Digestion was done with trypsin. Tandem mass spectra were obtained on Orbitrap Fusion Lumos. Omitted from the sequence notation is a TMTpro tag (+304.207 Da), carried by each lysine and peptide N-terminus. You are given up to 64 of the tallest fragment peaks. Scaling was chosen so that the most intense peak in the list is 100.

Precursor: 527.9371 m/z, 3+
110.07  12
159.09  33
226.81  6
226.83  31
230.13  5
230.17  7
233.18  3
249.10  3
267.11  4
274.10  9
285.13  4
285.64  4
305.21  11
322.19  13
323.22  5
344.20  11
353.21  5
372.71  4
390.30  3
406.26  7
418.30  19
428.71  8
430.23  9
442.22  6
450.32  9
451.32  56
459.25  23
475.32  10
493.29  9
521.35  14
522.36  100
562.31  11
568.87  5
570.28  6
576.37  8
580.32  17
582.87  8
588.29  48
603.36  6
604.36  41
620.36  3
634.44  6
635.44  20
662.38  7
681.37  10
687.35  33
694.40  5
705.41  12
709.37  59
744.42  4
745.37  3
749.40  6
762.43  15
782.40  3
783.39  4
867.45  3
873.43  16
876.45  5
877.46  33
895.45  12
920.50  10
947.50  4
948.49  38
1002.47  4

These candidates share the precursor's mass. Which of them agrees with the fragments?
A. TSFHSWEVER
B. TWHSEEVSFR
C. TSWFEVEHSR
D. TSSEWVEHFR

D
The b and y ions that match come to 2 for A, 2 for B, 2 for C and 12 for D.

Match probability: 99%
Peak identities: y2 (322.19), y3 (459.25), y3(2+) (230.13), y4 (588.29), y5 (687.35), y6 (873.43), y7 (1002.47), b1 (406.26), b2 (493.29), b3 (580.32), b4 (709.37), b5 (895.45), y3-NH3 (442.22), y4-H2O (570.28), y4-H2O(2+) (285.64), y6-NH3(2+) (428.71), b3-H2O (562.31), a4 (681.37), a5 (867.45), imm. H (110.07), imm. W (159.09), whole tag (305.21)